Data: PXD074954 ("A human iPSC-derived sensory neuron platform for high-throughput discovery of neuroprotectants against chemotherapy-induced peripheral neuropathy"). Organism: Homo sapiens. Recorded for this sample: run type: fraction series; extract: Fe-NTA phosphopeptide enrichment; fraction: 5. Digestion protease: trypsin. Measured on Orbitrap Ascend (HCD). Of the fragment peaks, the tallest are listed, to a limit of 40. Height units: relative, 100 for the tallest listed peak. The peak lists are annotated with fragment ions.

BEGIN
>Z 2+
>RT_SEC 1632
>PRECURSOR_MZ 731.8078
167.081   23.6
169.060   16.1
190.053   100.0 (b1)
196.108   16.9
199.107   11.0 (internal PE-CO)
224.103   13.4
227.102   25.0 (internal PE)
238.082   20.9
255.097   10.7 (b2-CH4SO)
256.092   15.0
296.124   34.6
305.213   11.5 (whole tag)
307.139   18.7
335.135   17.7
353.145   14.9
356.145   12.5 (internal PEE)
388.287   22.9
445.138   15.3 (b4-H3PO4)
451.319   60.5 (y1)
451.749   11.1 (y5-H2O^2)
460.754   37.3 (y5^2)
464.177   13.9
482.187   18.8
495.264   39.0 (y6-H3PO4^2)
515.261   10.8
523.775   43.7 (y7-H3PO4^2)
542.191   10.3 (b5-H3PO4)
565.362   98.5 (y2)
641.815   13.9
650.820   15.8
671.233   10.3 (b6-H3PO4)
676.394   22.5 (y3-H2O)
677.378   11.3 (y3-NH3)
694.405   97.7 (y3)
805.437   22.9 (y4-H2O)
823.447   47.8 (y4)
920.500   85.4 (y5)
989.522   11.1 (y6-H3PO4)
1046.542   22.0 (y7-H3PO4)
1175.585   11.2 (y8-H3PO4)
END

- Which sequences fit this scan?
  [Acetyl]-M[Oxidation]EGS[Phospho]PEENK[TMTpro] - very high, 99%

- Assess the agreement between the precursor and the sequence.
  The m/z calculates to 731.8082, so the error is -0.6 ppm.

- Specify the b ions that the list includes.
  b1.

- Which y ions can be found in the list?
  y1, y2, y3, y4 and y5.

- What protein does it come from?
  Isoform 2 of Acetyl-CoA carboxylase 1 (ACACA, Q13085-2), residues 1 to 9.